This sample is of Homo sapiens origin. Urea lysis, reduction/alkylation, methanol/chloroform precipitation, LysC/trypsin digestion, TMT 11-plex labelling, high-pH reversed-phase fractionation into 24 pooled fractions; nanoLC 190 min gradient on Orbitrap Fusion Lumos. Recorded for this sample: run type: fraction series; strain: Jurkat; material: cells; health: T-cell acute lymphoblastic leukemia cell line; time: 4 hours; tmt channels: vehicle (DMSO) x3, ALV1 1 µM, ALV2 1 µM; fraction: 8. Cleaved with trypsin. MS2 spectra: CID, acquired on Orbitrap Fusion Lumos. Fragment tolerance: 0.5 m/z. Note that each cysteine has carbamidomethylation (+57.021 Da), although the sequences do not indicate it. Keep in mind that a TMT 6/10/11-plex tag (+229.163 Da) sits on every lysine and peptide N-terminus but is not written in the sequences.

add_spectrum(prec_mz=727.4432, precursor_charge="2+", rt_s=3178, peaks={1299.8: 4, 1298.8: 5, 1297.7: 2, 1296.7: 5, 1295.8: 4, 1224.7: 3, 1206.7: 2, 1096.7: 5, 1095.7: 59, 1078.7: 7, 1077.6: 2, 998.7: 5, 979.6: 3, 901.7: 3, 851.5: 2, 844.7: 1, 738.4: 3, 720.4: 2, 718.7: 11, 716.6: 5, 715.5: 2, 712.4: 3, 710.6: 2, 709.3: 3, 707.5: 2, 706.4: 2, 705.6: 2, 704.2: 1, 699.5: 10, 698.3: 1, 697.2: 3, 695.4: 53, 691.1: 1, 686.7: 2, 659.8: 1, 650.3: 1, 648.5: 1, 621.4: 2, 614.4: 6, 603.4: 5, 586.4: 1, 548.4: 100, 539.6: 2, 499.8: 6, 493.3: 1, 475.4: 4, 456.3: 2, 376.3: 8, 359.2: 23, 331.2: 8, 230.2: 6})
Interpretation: EPPGQLQVK
Match probability: 99%
Other possibilities: n/a
PTMs: only the fixed ones | Formula: C60[13C]8H114N14[15N]2O18 | Precursor mass error: +0.9 ppm | Matched intensity: 66% | Bond coverage: 7 of 8
Assigned peaks: 331.2 is a1, 359.2 is b1, 376.3 is y1, 456.3 is b2, 475.4 is y2, 499.8 is y7^2, 548.4 is y8^2, 603.4 is y3, 699.5 is y4-17, 716.6 is y4, 718.7 is precursor-18^2, 720.4 is b5-18, 738.4 is b5, 851.5 is b6, 901.7 is y6, 979.6 is b7, 998.7 is y7, 1095.7 is y8, 1096.7 is y8 M+1